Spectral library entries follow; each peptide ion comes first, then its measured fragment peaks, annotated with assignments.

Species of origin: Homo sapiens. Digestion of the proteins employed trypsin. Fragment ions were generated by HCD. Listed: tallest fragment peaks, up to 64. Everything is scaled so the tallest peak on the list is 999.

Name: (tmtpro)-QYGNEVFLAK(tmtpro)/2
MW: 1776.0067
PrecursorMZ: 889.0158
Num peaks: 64
120.08 69 immonium F
136.08 40 immonium Y
179.17 43
230.17 324
232.18 100
233.18 186
301.11 41 int GNE
305.22 347 whole tag
322.24 51
343.16 48 int NEV
388.29 94
405.28 251 a1
433.27 985 b1
434.26 45
448.72 38
451.32 710 y1
464.18 50 int YGNE
521.29 57
522.36 676 y2
568.34 157 a2
596.34 288 b2
614.39 60
635.44 430 y3
653.36 190 b3
739.41 94 a4
767.40 308 b4
771.39 62
782.51 599 y4
857.47 42
868.45 245 a5
879.42 47 b5-NH3
880.50 65 precursor-NH3++
881.58 230 y5
884.47 40
885.47 44
896.44 999 b5
967.52 165 a6
978.48 86 b6-NH3
995.51 847 b6
1010.62 99 y6
1063.53 39
1064.53 74
1114.58 117 a7
1124.68 51
1125.54 59 b7-NH3
1142.58 689 b7
1181.68 161 y8
1227.67 65 a8
1238.64 39 b8-NH3
1255.66 411 b8
1326.70 255 b9
1343.71 38
1344.74 195 y9
1472.79 66
1547.84 55
1597.86 46
1598.85 63
1599.85 74
1602.87 69
1614.88 116
1615.88 306
1616.87 408
1619.88 214
1620.89 237
How sure: near certain, 99%

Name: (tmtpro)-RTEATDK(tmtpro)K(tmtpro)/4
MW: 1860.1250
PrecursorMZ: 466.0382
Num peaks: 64
227.75 80
230.17 91
233.18 91
305.22 159 whole tag
346.21 71 b3++
388.29 61
442.32 115 y2++
444.29 70
451.32 160 y1
476.95 69
489.76 327 b6++
499.83 56 y3++
543.99 93
545.33 97 b2-NH3
550.35 91 y4++
554.67 62
561.66 95
561.99 121
567.01 141
567.34 482
567.67 999
569.34 506
577.67 62
578.34 56
585.87 107 y5++
674.38 99 b3-NH3
699.40 61
700.91 68 y7++
723.49 59
725.90 60
734.42 67
734.91 112
738.92 70
749.92 59
760.43 70
760.93 72
761.42 105
761.92 157
765.44 74
767.44 118
768.94 205
769.93 427
770.43 493
770.93 637
773.94 291
775.95 346
783.93 95
784.93 122
788.94 78
791.45 56
817.38 56
818.38 75
978.52 282 b6
1363.69 55
1374.73 87
1377.72 146
1380.73 160
1384.72 54
1389.74 89
1392.75 73
1395.78 89
1398.78 80
1399.76 61
1420.77 55
How sure: near certain, 99%